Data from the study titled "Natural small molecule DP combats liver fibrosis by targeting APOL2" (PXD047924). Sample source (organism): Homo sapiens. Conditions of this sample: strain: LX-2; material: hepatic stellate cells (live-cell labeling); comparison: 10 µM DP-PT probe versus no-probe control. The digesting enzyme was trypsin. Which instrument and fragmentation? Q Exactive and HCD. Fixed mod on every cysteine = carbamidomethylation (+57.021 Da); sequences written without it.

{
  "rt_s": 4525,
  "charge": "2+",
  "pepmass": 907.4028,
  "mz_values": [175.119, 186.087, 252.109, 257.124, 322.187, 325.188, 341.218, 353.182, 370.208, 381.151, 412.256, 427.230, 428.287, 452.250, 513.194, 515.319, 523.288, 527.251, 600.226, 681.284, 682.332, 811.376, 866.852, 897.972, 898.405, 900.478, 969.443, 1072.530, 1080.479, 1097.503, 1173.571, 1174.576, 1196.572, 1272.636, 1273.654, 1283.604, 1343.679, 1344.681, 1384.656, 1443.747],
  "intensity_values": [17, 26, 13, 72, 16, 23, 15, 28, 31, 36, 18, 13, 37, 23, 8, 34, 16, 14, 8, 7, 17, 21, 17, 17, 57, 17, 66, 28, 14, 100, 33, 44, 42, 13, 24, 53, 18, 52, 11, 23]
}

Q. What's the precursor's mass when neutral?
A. The calculation (m/z − 1.00728) × 2 returns 1812.791 Da.

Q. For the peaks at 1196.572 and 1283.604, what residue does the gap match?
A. A gap of 87.032 fits serine (S), residue mass 87.032.

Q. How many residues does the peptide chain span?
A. The peptide is 17 residues long.

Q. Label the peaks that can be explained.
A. 175.119 y1 +R | 322.187 y2 +F | 682.332 y5 +SCL | 811.376 y6 +E | 898.405 y7 +S | 969.443 y8 +A | 1097.503 y9 +Q | 1196.572 y10 +V | 1283.604 y11 +S | 1384.656 y12 +T | 1080.479 y9-NH3 | 513.194 b6-H2O | 600.226 b7-H2O

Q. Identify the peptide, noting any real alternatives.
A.
1) GAEDGTSVQASESCLFR | 0.99

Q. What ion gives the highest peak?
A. m/z 1097.503 corresponds to y9, i.e. the last 9 residues (QASESCLFR), charge 1+.

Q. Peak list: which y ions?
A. y1, y2, y5, y6, y7, y8, y9, y10, y11 and y12.

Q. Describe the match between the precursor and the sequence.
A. That is an error of -2.1 ppm, since the calculated m/z is 907.4047.